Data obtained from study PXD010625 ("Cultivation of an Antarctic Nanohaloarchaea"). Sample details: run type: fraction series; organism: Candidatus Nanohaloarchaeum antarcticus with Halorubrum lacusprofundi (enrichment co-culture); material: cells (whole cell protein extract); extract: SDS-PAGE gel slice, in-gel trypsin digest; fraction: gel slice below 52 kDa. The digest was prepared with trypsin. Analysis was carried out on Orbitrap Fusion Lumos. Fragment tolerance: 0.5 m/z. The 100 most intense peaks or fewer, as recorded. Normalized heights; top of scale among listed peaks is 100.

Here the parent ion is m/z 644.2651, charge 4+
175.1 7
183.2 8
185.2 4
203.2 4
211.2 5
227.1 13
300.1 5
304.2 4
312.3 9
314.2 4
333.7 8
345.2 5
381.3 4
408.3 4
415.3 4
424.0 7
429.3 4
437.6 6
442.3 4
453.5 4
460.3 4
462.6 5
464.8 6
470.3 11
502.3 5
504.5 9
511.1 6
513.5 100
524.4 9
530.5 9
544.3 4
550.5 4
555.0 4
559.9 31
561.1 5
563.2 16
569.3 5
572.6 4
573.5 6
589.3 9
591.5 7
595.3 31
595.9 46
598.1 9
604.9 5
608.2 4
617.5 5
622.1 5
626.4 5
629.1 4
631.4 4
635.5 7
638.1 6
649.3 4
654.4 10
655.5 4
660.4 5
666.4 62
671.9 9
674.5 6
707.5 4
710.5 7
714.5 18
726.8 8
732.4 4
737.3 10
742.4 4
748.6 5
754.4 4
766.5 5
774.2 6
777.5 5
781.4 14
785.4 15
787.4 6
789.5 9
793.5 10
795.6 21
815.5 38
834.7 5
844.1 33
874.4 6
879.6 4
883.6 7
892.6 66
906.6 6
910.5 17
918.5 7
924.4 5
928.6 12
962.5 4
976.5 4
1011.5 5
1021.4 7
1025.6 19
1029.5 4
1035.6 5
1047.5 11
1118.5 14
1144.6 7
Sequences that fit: {"[Acetyl]-SDSDDGGDPPHEEFHEDPVGHTR": "99%"}
Modifications: acetylation on the N-terminus
Backbone bonds with an ion: 13 of 22
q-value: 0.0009
Measured neutral mass: 2573.031 Da
Residues whose order the peaks leave open: S1-D5, G6-D8, E13-F14, G20-T22
Annotation:
175.1  y1
227.1  b2-H2O
304.2  a3
314.2  b3-H2O
470.3  y4
524.4  y9 2+
563.2  y14 3+
569.3  y5
595.3  y15 3+
626.4  b12 2+
666.4  y6
671.9  y18 3+
726.8  y12 2+
781.4  y7
795.6  y13 2+
844.1  y14 2+
892.6  y15 2+
910.5  y8
1029.5  y9-H2O
1047.5  y9